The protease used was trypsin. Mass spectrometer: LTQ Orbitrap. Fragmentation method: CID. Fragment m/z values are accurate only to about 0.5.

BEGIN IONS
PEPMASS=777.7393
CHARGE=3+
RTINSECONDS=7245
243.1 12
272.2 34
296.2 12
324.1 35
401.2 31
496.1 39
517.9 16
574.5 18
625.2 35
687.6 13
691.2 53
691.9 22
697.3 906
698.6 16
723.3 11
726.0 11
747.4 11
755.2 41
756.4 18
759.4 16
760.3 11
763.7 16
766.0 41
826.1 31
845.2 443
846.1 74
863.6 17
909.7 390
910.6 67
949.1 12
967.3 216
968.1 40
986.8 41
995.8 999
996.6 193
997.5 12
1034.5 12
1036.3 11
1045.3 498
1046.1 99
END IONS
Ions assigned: y18^2 at 995.8 | y19^3 at 697.3 | y19^2 at 1045.3 | y15^2 at 845.2 | y16^2 at 909.7 | y17^2 at 967.3 | b5-18 at 496.1 | b3-18 at 324.1 | b6-18 at 625.2
Likeliest peptide: EIVGDEPFALLLPDMIMKGDK
Confidence: 0.99
Mods: none
Molecular formula: C105H171N23O32S2
Calculated monoisotopic mass: 2330.1902 Da
Error: +2.5 ppm
Matched intensity: 78%
Cleavages seen: 5 of 20
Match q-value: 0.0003
Precursor neutral mass: 2330.196 Da